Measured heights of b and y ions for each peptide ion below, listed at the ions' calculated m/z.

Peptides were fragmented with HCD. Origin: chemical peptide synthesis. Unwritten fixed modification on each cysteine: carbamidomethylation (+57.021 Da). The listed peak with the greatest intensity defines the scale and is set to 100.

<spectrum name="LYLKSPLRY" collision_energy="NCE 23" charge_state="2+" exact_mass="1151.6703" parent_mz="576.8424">
<mz>182.081 277.155 338.182 382.227 390.239 438.769 486.305 518.334 520.300 548.319 605.366 635.351 763.446 876.530 1039.594</mz>
<rel>3 65 2 11 22 58 13 9 38 34 13 100 52 39 3</rel>
<label>"y1" "b2" "y2" "y6++" "b3" "y7++" "b8++" "b4" "y8++" "y4" "b5" "y5" "y6" "y7" "y8"</label>
</spectrum>

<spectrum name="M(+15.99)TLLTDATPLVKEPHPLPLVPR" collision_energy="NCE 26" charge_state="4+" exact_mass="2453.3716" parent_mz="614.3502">
<mz>175.119 249.090 291.192 362.174 396.261 464.790 475.258 513.316 531.328 565.010 576.306 577.838 581.377 588.689 625.341 627.031 641.885 660.714 691.333 691.419 695.387 698.409 715.384 736.103 747.961 762.370 769.786 791.514 796.488 832.440 847.012 863.418 882.530 940.044 990.568 1025.625</mz>
<rel>7 57 15 28 16 6 12 61 64 7 10 4 100 9 18 18 16 61 9 15 4 75 4 55 7 13 4 36 96 12 10 4 10 6 6 4</rel>
<label>"y1" "b2" "y5++" "b3" "y7++" "y8++" "b4" "y9++" "y14+++" "y15+++" "b5" "y10++" "y5" "y16+++" "b17+++" "y17+++" "y11++" "y18+++" "b6" "y12++" "b19+++" "y19+++" "b13++" "y20+++" "y13++" "b7" "y21+++" "y7" "y14++" "b15++" "y15++" "b8" "y16++" "y17++" "y18++" "y9"</label>
</spectrum>

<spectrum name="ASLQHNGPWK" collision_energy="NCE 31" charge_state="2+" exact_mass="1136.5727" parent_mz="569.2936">
<mz>147.113 159.076 333.192 430.245 433.717 487.266 490.259 533.775 537.278 601.309 651.321 708.342 738.368 866.427 979.511 991.474</mz>
<rel>57 23 9 16 5 29 53 70 21 55 15 20 100 43 22 15</rel>
<label>"y1" "b2" "y2" "y3" "y7++" "y4" "y8++" "y9++" "b5" "y5" "b6" "b7" "y6" "y7" "y8" "b9"</label>
</spectrum>

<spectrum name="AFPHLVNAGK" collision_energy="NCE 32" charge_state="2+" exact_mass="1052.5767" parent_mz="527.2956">
<mz>147.113 204.134 219.113 275.171 369.716 389.214 418.243 453.224 488.283 491.777 566.309 601.367 738.426 835.478</mz>
<rel>3 4 5 2 32 4 100 1 9 4 1 24 11 24</rel>
<label>"y1" "y2" "b2" "y3" "y7++" "y4" "y8++" "b4" "y5" "y9++" "b5" "y6" "y7" "y8"</label>
</spectrum>

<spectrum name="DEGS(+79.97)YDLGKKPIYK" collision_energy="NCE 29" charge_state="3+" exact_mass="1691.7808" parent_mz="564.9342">
<mz>147.113 245.077 260.660 302.098 310.176 324.708 388.755 417.266 423.260 473.808 520.313 531.321 612.853 648.408 696.352 724.863 747.187 776.503 789.384 833.524 946.608 1061.635</mz>
<rel>27 100 4 6 31 2 2 15 2 57 29 23 29 21 10 36 3 5 3 22 10 3</rel>
<label>"y1" "b2" "y4++" "b3" "y2" "y5++" "y6++" "y7++" "y3" "y8++" "y4" "y9++" "y10++" "y5" "y11++" "y12++" "b6" "y6" "y13++" "y7" "y8" "y9"</label>
</spectrum>

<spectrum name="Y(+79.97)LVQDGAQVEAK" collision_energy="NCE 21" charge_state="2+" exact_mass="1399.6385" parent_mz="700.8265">
<mz>147.113 218.150 347.193 357.121 446.261 456.189 473.235 522.770 574.320 579.312 584.248 645.357 699.275 702.378 756.296 817.405 827.333 945.464 955.392 1044.532 1054.460 1183.503 1254.540</mz>
<rel>8 19 27 58 15 65 12 46 17 5 24 6 18 37 3 73 10 100 10 38 19 12 7</rel>
<label>"y1" "y2" "y3" "b2" "y4" "b3" "y9++" "y10++" "y5" "y11++" "b4" "y6" "b5" "y7" "b6" "y8" "b7" "y9" "b8" "y10" "b9" "b10" "b11"</label>
</spectrum>

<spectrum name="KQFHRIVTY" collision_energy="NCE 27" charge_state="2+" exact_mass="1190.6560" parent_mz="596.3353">
<mz>182.081 257.161 283.129 404.229 455.275 505.798 532.288 541.288 651.382 788.441 810.473 909.542 935.510 1063.568</mz>
<rel>23 8 23 8 77 54 23 8 15 31 8 15 100 46</rel>
<label>"y1" "b2" "y2" "b3" "b7++" "b8++" "y8++" "b4" "y5" "y6" "b6" "b7" "y7" "y8"</label>
</spectrum>

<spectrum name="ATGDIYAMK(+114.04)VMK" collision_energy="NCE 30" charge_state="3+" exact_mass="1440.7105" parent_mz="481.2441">
<mz>147.113 173.092 278.153 310.183 345.140 375.704 377.222 411.222 458.225 492.754 549.296 606.809 619.360 621.288 635.320 685.844 692.325 750.400 821.437 984.501 1097.585 1212.612</mz>
<rel>34 40 32 1 20 9 29 4 14 16 5 3 56 9 4 3 5 67 100 72 6 2</rel>
<label>"y1" "b2" "y2" "y4++" "b4" "y5++" "y3" "y6++" "b5" "y7++" "y8++" "y9++" "y4" "b6" "y10++" "y11++" "b7" "y5" "y6" "y7" "y8" "y9"</label>
</spectrum>

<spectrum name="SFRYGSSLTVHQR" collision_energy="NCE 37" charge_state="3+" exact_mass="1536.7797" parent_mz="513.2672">
<mz>175.119 220.622 235.108 270.156 303.178 320.680 391.209 393.182 440.236 500.248 539.305 574.296 611.294 640.353 698.326 753.437 785.358 840.469 898.442 999.489 1098.558</mz>
<rel>40 47 6 10 36 9 12 3 100 4 59 2 10 93 17 11 64 5 22 13 3</rel>
<label>"y1" "y3++" "b2" "y4++" "y2" "y5++" "b3" "b7++" "y3" "b9++" "y4" "y10++" "b5" "y5" "b6" "y6" "b7" "y7" "b8" "b9" "b10"</label>
</spectrum>